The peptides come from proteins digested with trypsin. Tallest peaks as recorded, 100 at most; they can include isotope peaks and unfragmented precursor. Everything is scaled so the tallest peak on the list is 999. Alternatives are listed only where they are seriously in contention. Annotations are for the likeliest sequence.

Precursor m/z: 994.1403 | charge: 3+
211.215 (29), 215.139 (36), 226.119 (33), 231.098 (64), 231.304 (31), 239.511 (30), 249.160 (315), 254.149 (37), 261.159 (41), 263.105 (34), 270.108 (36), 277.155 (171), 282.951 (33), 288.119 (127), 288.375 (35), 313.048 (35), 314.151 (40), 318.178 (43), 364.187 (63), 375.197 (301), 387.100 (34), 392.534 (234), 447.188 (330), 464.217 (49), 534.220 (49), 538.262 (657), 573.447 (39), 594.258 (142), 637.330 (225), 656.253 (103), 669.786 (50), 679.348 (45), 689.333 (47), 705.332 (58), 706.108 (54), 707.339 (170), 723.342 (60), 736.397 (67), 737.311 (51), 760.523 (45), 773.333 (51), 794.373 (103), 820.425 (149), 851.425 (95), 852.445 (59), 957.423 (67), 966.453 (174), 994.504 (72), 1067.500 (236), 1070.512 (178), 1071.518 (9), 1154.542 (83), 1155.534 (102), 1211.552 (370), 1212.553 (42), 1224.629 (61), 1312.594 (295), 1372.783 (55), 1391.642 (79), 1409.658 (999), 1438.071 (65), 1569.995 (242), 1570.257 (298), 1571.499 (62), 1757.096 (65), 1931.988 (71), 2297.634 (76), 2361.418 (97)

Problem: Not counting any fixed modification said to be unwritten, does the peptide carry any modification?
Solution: None.

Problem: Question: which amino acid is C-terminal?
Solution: Lysine, i.e. K.

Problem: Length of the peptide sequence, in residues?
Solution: Number of residues: 28.

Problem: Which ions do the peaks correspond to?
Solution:
- y(2), 261.159
- y(3), 318.178
- y(4), 375.197
- y(5), 538.262
- y(6), 637.330
- y(7), 736.397
- y(8), 851.425
- y(9), 966.453
- y(10), 1067.500
- y(11), 1154.542
- y(12), 1211.552
- y(13), 1312.594
- y(14), 1409.658
- y(14)(2+), 705.332
- b(2), 277.155
- b(3), 364.187
- b(8), 957.423
- b(9), 1070.512
- y(14)-18, 1391.642
- a(2), 249.160
- IT internal, 215.139
- ET internal, 231.098
- FD internal, 263.105
- TGE-18 internal, 270.108
- TGE internal, 288.119
- PSFD internal, 447.188
- PSFDF internal, 594.258
- PSFDFI internal, 707.339
- b(9) 13C, 1071.518
- y(12) 13C, 1212.553

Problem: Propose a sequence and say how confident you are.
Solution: IYSPSFDFIITGETPTGSTDDVVYGGNK
Confidence in the match: confident

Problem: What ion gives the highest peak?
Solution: The ion observed at m/z 1409.658 is y(14). It represents the last 14 residues (PTGSTDDVVYGGNK), charge 1+.

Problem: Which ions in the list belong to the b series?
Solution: b2, b3, b8 and b9.

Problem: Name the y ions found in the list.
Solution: y2, y3, y4, y5, y6, y7, y8, y9, y10, y11, y12, y13 and y14.